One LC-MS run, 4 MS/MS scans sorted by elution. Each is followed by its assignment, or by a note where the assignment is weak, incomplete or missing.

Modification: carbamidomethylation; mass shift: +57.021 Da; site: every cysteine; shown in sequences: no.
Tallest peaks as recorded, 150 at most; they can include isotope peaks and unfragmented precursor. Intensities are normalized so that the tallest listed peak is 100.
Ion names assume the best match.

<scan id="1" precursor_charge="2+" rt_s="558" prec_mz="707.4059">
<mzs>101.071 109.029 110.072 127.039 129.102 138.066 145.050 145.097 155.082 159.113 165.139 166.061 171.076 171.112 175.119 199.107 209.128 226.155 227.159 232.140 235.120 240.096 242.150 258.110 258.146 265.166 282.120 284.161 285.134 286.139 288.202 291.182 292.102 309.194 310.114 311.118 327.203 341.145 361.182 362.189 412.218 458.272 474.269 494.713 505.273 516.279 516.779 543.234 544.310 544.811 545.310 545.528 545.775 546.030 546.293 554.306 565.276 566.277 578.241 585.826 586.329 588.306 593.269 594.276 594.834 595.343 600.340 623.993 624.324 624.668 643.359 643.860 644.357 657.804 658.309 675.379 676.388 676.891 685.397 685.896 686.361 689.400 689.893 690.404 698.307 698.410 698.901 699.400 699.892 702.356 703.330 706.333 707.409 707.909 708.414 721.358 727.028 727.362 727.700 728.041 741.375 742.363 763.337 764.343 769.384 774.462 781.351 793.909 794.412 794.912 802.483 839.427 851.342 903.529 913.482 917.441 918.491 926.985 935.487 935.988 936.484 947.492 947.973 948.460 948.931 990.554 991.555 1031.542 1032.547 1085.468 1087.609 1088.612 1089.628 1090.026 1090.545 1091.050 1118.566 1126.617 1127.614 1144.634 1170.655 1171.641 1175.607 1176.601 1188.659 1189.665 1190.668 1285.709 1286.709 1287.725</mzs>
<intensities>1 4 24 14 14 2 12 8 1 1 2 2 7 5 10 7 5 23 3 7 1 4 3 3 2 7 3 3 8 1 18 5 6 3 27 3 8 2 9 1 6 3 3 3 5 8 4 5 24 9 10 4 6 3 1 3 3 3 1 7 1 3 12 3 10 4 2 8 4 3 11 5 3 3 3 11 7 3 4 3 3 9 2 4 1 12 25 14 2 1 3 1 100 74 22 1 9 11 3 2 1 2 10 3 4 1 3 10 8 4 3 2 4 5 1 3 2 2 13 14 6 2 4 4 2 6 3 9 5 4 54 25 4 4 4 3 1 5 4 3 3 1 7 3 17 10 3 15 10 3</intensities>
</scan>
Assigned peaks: none
Top hit: unidentified

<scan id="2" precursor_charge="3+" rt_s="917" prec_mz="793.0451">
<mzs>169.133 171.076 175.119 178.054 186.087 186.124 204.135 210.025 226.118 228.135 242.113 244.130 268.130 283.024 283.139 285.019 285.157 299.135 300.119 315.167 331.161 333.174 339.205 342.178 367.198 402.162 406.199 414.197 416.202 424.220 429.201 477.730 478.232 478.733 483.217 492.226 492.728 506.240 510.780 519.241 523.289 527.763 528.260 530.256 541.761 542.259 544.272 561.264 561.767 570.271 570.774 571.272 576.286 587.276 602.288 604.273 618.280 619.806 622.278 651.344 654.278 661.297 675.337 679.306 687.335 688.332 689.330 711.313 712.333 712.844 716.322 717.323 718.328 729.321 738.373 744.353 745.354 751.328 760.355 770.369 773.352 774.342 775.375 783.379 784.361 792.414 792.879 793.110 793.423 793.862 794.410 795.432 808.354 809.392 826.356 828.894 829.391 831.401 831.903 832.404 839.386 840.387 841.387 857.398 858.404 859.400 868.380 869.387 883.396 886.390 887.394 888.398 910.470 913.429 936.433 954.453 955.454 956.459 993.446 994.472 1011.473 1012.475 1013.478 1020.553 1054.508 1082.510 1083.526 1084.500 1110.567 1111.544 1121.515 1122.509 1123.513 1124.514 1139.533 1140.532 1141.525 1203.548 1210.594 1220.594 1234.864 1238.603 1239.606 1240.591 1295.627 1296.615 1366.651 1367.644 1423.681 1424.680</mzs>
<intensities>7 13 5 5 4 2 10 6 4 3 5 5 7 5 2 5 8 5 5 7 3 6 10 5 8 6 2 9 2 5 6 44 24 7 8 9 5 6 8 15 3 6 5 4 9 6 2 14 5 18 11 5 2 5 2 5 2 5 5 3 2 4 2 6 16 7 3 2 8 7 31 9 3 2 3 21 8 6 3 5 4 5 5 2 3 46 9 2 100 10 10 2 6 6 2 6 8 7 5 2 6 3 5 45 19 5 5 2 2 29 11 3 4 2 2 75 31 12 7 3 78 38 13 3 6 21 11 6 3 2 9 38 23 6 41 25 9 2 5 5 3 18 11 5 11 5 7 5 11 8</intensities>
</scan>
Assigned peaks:
* 171.076 = internal P[Oxidation]G
* 186.087 = internal QG
* 186.124 = y2-H2O
* 204.135 = y2
* 226.118 = internal GPA
* 228.135 = internal VQ
* 268.130 = internal P[Oxidation]GP
* 283.139 = internal QGP
* 285.157 = internal GVQ
* 300.119 = internal GEP[Oxidation]
* 315.167 = y3-H2O
* 333.174 = y3
* 342.178 = internal GVQG
* 367.198 = internal P[Oxidation]GPV
* 402.162 = b5
* 424.220 = internal P[Oxidation]GPVG
* 429.201 = y9^2
* 477.730 = y10^2
* 478.232 = y10^2 iso1
* 478.733 = y10^2 iso2
* 483.217 = b11-H2O^2
* 492.226 = b11^2
* 492.728 = b11^2 iso1
* 506.240 = y11^2
* 519.241 = y5
* 523.289 = internal P[Oxidation]GPVGV
* 530.256 = b6
* 541.761 = b12^2
* 542.259 = b12^2 iso1
* 561.264 = b13-H2O^2
* 561.767 = b13-H2O^2 iso1
* 570.271 = b13^2
* 570.774 = b13^2 iso1
* 571.272 = b13^2 iso2
* 587.276 = b7
* 619.806 = b14^2
* 687.335 = y7
* 688.332 = y7 iso1
* 689.330 = y7 iso2
* 716.322 = b8
* 717.323 = b8 iso1
* 718.328 = b8 iso2
* 744.353 = y8
* 745.354 = y8 iso1
* 831.401 = y18^2
* 831.903 = y18^2 iso1
* 832.404 = y18^2 iso2
* 839.386 = y9-H2O
* 840.387 = y9-H2O iso1
* 857.398 = y9
* 858.404 = y9 iso1
* 859.400 = y9 iso2
* 868.380 = b10-H2O
* 869.387 = b10-H2O iso1
* 886.390 = b10
* 887.394 = b10 iso1
* 888.398 = b10 iso2
* 936.433 = y10-H2O
* 954.453 = y10
* 955.454 = y10 iso1
* 956.459 = y10 iso2
* 1011.473 = y11
* 1012.475 = y11 iso1
* 1013.478 = y11 iso2
* 1082.510 = b12
* 1111.544 = a13
* 1121.515 = b13-H2O
* 1122.509 = b13-NH3
* 1123.513 = b13-NH3 iso1
* 1124.514 = b13-NH3 iso2
* 1139.533 = b13
* 1140.532 = b13 iso1
* 1220.594 = b14-H2O
* 1238.603 = b14
* 1239.606 = b14 iso1
* 1295.627 = y14
* 1366.651 = b15
* 1367.644 = b15 iso1
* 1423.681 = b16
* 1424.680 = b16 iso1
Top hit: GDTGAKGEP[Oxidation]GPVGVQGPP[Oxidation]GPAGEEGK
Posterior probability: 0.75
Competing matches: none of these, probability 0.25

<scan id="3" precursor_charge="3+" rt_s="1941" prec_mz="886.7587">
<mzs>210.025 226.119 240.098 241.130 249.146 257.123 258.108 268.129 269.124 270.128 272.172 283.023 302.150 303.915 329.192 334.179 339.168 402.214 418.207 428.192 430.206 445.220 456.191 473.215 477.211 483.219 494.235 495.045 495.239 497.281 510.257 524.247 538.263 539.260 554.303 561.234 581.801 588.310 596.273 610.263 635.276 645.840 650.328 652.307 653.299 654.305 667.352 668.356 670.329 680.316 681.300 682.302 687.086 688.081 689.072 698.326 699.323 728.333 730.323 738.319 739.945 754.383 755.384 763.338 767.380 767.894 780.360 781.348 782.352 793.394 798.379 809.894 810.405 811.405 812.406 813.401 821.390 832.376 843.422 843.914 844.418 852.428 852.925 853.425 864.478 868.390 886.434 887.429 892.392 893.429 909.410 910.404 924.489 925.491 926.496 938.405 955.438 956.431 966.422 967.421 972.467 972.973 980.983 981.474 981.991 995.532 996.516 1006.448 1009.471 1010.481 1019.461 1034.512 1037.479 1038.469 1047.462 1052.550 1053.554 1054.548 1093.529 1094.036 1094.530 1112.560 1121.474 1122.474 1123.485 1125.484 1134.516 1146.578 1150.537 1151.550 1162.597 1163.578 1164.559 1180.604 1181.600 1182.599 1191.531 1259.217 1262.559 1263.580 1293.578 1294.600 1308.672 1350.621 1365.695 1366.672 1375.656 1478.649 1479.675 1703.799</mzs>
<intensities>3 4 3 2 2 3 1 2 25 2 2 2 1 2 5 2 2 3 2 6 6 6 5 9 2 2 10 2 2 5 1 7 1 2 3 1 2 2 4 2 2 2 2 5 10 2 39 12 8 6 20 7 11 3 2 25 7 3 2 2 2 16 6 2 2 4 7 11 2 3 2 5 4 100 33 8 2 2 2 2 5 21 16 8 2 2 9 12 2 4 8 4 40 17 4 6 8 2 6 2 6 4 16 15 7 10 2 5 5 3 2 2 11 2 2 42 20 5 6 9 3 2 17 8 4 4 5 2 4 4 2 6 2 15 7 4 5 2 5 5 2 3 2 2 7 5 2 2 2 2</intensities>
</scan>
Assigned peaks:
* 226.119 = internal PGA
* 240.098 = internal P[Oxidation]GS-H2O
* 249.146 = y5^2
* 257.123 = internal QQ
* 258.108 = internal P[Oxidation]GS
* 268.129 = internal P[Oxidation]GP
* 269.124 = internal PGN
* 270.128 = internal PGN iso1
* 272.172 = y2
* 302.150 = b3
* 329.192 = y3
* 334.179 = y7^2
* 339.168 = internal PGAP[Oxidation]
* 445.220 = a5
* 456.191 = b5-NH3
* 473.215 = b5
* 483.219 = internal PGAP[Oxidation]GS
* 494.235 = internal PGNPGA
* 495.239 = internal PGNPGA iso1
* 497.281 = y5
* 524.247 = internal P[Oxidation]GPAGQ
* 539.260 = internal PAGQQG
* 554.303 = y6
* 581.801 = y13-H2O^2
* 610.263 = b7-NH3
* 645.840 = y14-H2O^2
* 650.328 = y7-NH3
* 667.352 = y7
* 668.356 = y7 iso1
* 670.329 = a8
* 680.316 = b8-H2O
* 681.300 = b8-NH3
* 682.302 = b8-NH3 iso1
* 698.326 = b8
* 699.323 = b8 iso1
* 754.383 = y8
* 755.384 = y8 iso1
* 767.380 = y17^2
* 793.394 = y9-H2O
* 811.405 = y9
* 812.406 = y9 iso1
* 843.422 = y19-H2O^2
* 843.914 = y19-NH3^2
* 852.428 = y19^2
* 852.925 = y19^2 iso1
* 853.425 = y19^2 iso2
* 868.390 = b10
* 924.489 = y10
* 925.491 = y10 iso1
* 926.496 = y10 iso2
* 938.405 = b11-NH3
* 955.438 = b11
* 972.467 = y22-NH3^2
* 972.973 = y22-NH3^2 iso1
* 980.983 = y22^2
* 995.532 = y11
* 1052.550 = y12
* 1053.554 = y12 iso1
* 1093.529 = y25^2
* 1094.036 = y25^2 iso1
* 1094.530 = y25^2 iso2
* 1125.484 = b13
* 1150.537 = y26^2
* 1162.597 = y13-H2O
* 1163.578 = y13-NH3
* 1180.604 = y13
* 1181.600 = y13 iso1
* 1182.599 = y13 iso2
* 1293.578 = b15
* 1308.672 = y14
* 1350.621 = b16
* 1365.695 = y15
* 1478.649 = b17
Top hit: GFPGNPGAP[Oxidation]GSP[Oxidation]GPAGQQGAIGSP[Oxidation]GPAGPR
Posterior probability: 0.70
Competing matches: none of these, probability 0.30

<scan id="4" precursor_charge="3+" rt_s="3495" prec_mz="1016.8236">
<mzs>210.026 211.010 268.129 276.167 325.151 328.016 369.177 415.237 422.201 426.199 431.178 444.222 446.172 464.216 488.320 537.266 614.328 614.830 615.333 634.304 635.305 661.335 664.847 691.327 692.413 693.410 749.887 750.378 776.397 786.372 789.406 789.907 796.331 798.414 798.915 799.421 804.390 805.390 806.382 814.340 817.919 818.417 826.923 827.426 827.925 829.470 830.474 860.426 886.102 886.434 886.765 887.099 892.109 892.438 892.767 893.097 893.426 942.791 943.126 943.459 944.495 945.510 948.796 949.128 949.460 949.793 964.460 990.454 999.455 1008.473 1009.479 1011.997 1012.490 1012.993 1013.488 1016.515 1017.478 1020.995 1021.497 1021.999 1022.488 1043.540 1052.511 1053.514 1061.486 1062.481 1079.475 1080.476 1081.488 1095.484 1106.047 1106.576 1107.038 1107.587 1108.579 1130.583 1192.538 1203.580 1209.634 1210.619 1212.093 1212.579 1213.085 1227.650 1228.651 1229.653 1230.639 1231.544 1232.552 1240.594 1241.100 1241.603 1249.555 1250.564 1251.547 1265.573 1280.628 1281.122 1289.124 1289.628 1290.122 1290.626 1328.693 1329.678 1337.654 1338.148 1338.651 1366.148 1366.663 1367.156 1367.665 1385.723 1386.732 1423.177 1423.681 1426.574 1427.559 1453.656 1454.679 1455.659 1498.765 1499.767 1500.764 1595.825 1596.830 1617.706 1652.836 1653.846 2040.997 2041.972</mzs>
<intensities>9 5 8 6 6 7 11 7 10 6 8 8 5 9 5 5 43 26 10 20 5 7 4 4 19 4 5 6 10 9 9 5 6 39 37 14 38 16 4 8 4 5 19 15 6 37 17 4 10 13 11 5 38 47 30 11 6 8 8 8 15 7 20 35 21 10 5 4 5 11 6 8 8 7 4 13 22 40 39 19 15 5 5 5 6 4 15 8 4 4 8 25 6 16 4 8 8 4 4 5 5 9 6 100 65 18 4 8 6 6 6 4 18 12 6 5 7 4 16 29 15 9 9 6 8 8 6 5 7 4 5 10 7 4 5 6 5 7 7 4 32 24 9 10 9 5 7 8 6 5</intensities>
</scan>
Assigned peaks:
* 268.129 = internal P[Oxidation]GP
* 276.167 = y2
* 325.151 = internal GPP[Oxidation]G
* 369.177 = internal PP[Oxidation]GT
* 415.237 = y7^2
* 422.201 = internal P[Oxidation]GPPG
* 446.172 = internal P[Oxidation]GSMG
* 464.216 = internal PPGPD
* 488.320 = y4
* 537.266 = internal PGPDGL
* 614.328 = y11^2
* 614.830 = y11^2 iso1
* 615.333 = y11^2 iso2
* 664.847 = y12^2
* 692.413 = y6
* 749.887 = y14^2
* 789.406 = y15-H2O^2
* 789.907 = y15-H2O^2 iso1
* 798.414 = y15^2
* 798.915 = y15^2 iso1
* 799.421 = y15^2 iso2
* 817.919 = y16-H2O^2
* 818.417 = y16-NH3^2
* 826.923 = y16^2
* 827.426 = y16^2 iso1
* 827.925 = y16^2 iso2
* 829.470 = y7
* 830.474 = y7 iso1
* 944.495 = y8
* 948.796 = y29^3
* 949.128 = y29^3 iso1
* 949.460 = y29^3 iso2
* 949.793 = y29^3 iso3
* 964.460 = y19^2
* 990.454 = b11-H2O
* 1008.473 = b11
* 1009.479 = b11 iso1
* 1011.997 = y20-H2O^2
* 1012.490 = y20-H2O^2 iso1
* 1012.993 = y20-H2O^2 iso2
* 1013.488 = y20-H2O^2 iso3
* 1020.995 = y20^2
* 1021.497 = y20^2 iso1
* 1021.999 = y20^2 iso2
* 1106.047 = y22^2
* 1130.583 = y10
* 1203.580 = y24-NH3^2
* 1209.634 = y11-H2O
* 1210.619 = y11-NH3
* 1212.093 = y24^2
* 1227.650 = y11
* 1228.651 = y11 iso1
* 1229.653 = y11 iso2
* 1240.594 = y25^2
* 1241.100 = y25^2 iso1
* 1241.603 = y25^2 iso2
* 1265.573 = b14
* 1280.628 = y26-NH3^2
* 1281.122 = y26-NH3^2 iso1
* 1289.124 = y26^2
* 1289.628 = y26^2 iso1
* 1290.122 = y26^2 iso2
* 1290.626 = y26^2 iso3
* 1328.693 = y12
* 1337.654 = y27^2
* 1338.148 = y27^2 iso1
* 1338.651 = y27^2 iso2
* 1366.148 = y28^2
* 1385.723 = y13
* 1386.732 = y13 iso1
* 1453.656 = b16
* 1498.765 = y14
* 1499.767 = y14 iso1
* 1500.764 = y14 iso2
* 1595.825 = y15
* 1596.830 = y15 iso1
* 1652.836 = y16
* 1653.846 = y16 iso1
* 2040.997 = y20
Top hit: GFP[Oxidation]GPPGPDGLP[Oxidation]GSMGPP[Oxidation]GTPSVDHGFLVTR
Posterior probability: 0.70
Competing matches: none of these, probability 0.30

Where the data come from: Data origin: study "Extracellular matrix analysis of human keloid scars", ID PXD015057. Biological source: Homo sapiens. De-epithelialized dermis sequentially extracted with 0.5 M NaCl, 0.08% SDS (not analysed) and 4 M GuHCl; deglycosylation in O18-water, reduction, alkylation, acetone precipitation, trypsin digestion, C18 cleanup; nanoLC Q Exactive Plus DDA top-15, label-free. Recorded for this sample: material: dermis (de-epithelialized skin); extract: 0.5 M sodium chloride (loosely bound ECM fraction). The enzyme used for digestion was trypsin.